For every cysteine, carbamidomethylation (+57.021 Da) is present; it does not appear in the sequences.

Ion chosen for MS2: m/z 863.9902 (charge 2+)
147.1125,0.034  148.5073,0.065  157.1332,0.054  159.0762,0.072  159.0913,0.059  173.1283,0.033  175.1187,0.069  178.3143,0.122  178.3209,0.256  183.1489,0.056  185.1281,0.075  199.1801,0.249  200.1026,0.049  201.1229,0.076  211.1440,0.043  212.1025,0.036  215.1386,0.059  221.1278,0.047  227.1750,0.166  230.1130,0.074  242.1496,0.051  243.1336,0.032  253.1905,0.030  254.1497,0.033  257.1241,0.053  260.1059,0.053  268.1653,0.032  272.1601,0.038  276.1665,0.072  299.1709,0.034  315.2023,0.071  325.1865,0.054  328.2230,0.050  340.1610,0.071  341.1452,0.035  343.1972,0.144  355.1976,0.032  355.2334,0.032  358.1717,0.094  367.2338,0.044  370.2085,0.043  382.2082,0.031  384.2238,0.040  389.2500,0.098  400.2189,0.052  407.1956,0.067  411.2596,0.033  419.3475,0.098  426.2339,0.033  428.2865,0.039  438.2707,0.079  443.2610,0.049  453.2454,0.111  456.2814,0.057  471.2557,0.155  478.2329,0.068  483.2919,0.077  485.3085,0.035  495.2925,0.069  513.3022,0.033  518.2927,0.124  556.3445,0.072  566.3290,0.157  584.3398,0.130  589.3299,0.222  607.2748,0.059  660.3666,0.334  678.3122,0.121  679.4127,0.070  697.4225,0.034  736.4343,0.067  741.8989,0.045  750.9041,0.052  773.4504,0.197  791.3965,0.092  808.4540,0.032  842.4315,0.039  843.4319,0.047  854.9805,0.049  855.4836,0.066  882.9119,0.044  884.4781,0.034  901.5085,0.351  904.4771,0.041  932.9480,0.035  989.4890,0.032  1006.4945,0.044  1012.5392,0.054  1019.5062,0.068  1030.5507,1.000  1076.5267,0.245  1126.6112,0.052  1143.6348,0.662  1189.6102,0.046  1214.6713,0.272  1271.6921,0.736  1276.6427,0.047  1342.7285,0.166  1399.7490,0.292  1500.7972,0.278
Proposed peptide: LLTGAGAIEQLAAELTR, 75% or LITGAGAIEQLAAELTR, 25%
Leucine and isoleucine cannot be told apart here.
Assigned peaks, assuming the first: int(AI-CO) at 157.1332 | int(TG) at 159.0762 | y_1 at 175.1187 | int(AI) at 185.1281 | a_2 at 199.1801 | int(AGA) at 200.1026 | int(TGA-H2O) at 212.1025 | int(LT) at 215.1386 | b_2 at 227.1750 | int(TGA) at 230.1130 | int(QL) at 242.1496 | int(IE) at 243.1336 | int(LTG-H2O) at 254.1497 | int(GAGA) at 257.1241 | int(LTG) at 272.1601 | y_2 at 276.1665 | b_3 at 328.2230 | int(LTGA) at 343.1972 | b_4-H2O at 367.2338 | int(QLAA) at 384.2238 | y_3 at 389.2500 | a_5 at 428.2865 | b_5-H2O at 438.2707 | b_5 at 456.2814 | a_6 at 485.3085 | b_6-H2O at 495.2925 | b_6 at 513.3022 | y_4 at 518.2927 | a_7 at 556.3445 | b_7-H2O at 566.3290 | b_7 at 584.3398 | y_5 at 589.3299 | y_6 at 660.3666 | b_8-H2O at 679.4127 | b_8 at 697.4225 | y_15-H2O^2 at 741.8989 | y_15^2 at 750.9041 | y_7 at 773.4504 | b_9-H2O at 808.4540 | prec-H2O^2 at 854.9805 | prec-H2O^2+i at 855.4836 | y_8-NH3 at 884.4781 | y_8 at 901.5085 | y_9-H2O at 1012.5392 | y_9 at 1030.5507 | y_10-NH3 at 1126.6112 | y_10 at 1143.6348 | y_11 at 1214.6713 | y_12 at 1271.6921 | y_13 at 1342.7285 | y_14 at 1399.7490 | y_15 at 1500.7972

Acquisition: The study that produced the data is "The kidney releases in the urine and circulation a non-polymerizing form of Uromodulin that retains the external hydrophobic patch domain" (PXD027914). Recorded for this sample: organism: Homo sapiens; method: Orbitrap Fusion Lumos, trypsin digest, EThcD. enzyme=trypsin. The fragments were produced by HCD.